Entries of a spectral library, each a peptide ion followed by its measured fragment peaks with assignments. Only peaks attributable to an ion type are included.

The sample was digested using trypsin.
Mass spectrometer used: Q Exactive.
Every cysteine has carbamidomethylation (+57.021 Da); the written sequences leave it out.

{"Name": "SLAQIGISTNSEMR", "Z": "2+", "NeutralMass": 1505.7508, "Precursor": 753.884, "moz": [173.129, 175.120, 200.103, 201.123, 214.155, 242.151, 244.167, 272.160, 306.160, 400.220, 737.325, 806.353, 824.357, 937.440, 976.454, 977.442, 994.463, 1107.547, 1235.604, 1332.658], "relInt": [16, 5, 10, 19, 2, 2, 2, 6, 5, 6, 7, 2, 34, 12, 2, 4, 100, 34, 8, 2], "ann": ["a2", "y1", "AQ internal", "b2", "QI-CO internal", "QI internal", "a3", "b3", "y2", "b4", "y6", "y7-H2O", "y7", "y8", "y9-H2O", "y9-NH3", "y9", "y10", "y11", "b13"]}
Est. probability: 0.99

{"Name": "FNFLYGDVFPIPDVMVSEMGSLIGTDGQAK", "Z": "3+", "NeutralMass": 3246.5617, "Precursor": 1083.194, "moz": [262.119, 312.155, 403.230, 409.187, 423.224, 443.195, 518.258, 522.268, 542.264, 619.304, 653.334, 658.317, 676.327, 685.336, 789.411, 857.384, 902.494, 939.426, 956.452, 989.528, 1046.548, 1086.494, 1103.521, 1177.589, 1306.637, 1313.655, 1375.654, 1393.665, 1492.731, 1624.793, 1934.911], "relInt": [27, 36, 35, 28, 5, 18, 17, 8, 18, 19, 6, 7, 100, 9, 65, 6, 22, 18, 21, 20, 67, 15, 28, 29, 14, 27, 10, 46, 8, 10, 15], "ann": ["b2", "PDV internal", "y4", "b3", "PIPD internal", "PDVM internal", "y5", "b4", "PDVMV internal", "y6", "PIPDVM internal", "y7-H2O", "y7", "b5", "y8", "b7", "y9", "b8-NH3", "b8", "y10", "y11", "b9-NH3", "b9", "y12", "y13", "b11", "y14-H2O", "y14", "y15", "b14", "y19"]}
Est. probability: 0.99

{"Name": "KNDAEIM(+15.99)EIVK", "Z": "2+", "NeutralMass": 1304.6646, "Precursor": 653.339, "moz": [101.108, 129.102, 130.086, 147.113, 226.118, 246.181, 390.170, 621.341, 635.348, 671.340, 947.416, 1060.497, 1063.537, 1113.576], "relInt": [8, 100, 23, 30, 9, 12, 13, 14, 7, 9, 25, 10, 10, 49], "ann": ["a1", "y1-H2O", "y1-NH3", "y1", "b2-NH3", "y2", "EIM(+15.99) internal", "precursor-CH4SO(2+)", "y5", "b6", "b8", "b9", "y9", "y10-CH4SO"]}
Est. probability: 0.99